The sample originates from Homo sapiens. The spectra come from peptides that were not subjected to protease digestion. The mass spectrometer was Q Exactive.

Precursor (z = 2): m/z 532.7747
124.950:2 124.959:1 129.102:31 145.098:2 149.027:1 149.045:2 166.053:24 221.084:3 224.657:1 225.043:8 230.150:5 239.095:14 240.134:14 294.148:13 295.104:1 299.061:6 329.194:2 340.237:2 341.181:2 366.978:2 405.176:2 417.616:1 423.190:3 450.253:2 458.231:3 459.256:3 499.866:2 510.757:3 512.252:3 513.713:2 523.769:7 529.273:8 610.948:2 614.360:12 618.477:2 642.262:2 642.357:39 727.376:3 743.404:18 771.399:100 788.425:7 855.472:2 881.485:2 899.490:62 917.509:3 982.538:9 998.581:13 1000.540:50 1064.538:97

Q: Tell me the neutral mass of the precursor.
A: 1063.535 Da. Working: subtract the proton mass 1.00728 from the m/z, then multiply by 2.

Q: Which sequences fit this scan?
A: TAREAIEKM[+15.9949] - 0.99

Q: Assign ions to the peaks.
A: [(145.098, "a2"), (166.053, "y1"), (230.150, "y2-CH4SO"), (294.148, "y2"), (329.194, "b3"), (405.176, "y3-H2O"), (423.190, "y3"), (450.253, "b8++"), (458.231, "b4"), (512.252, "b5-NH3"), (523.769, "precursor-H2O++"), (529.273, "b5"), (614.360, "a6"), (642.357, "b6"), (743.404, "a7"), (771.399, "b7"), (881.485, "b8-H2O"), (899.490, "b8"), (1064.538, "precursor")]

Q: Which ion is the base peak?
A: The signal at m/z 771.399 is annotated b7: the first 7 residues (TAREAIE), charge 1+.